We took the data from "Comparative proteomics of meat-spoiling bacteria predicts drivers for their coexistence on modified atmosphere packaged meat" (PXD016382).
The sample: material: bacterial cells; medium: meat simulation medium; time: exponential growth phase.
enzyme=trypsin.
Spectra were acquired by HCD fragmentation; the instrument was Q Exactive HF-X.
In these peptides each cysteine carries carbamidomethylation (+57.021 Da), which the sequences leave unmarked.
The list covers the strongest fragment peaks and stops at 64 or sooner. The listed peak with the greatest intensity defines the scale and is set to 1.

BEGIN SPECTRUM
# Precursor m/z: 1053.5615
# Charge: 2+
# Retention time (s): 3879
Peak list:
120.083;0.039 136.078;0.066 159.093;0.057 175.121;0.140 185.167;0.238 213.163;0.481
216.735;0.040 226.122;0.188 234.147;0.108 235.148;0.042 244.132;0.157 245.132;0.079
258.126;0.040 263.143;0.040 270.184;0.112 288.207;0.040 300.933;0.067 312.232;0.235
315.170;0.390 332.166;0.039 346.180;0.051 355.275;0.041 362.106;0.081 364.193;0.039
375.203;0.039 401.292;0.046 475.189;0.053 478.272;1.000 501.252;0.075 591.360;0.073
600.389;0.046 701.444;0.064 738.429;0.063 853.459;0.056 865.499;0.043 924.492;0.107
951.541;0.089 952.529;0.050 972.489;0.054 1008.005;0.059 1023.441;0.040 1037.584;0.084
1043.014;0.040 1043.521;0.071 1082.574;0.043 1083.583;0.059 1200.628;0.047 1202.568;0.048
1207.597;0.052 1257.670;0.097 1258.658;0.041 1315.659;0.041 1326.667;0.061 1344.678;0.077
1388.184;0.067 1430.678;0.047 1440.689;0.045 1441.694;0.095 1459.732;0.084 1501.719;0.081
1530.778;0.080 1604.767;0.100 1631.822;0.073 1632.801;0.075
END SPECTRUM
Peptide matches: {"VLVYTADSGYLADFIPFSK": "99%"}
Modified residues: none
Explained intensity: 51%
Bond coverage: 14 of 18
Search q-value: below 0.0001
Order not shown by the fragments: V1-L2, D7-S8, P16-F17, S18-K19
Annotation:
immonium F 120.083
immonium Y 136.078
a2 185.167
b2 213.163
y2 234.147
VY-CO internal 235.148
PF internal 245.132
VY internal 263.143
b3 312.232
PFS internal 332.166
y3-NH3 364.193
y4 478.272
y5 591.360
y6 738.429
y7 853.459
y8 924.492
y9 1037.584
y10 1200.628
y11 1257.670
y13 1459.732
y14 1530.778
y15 1631.822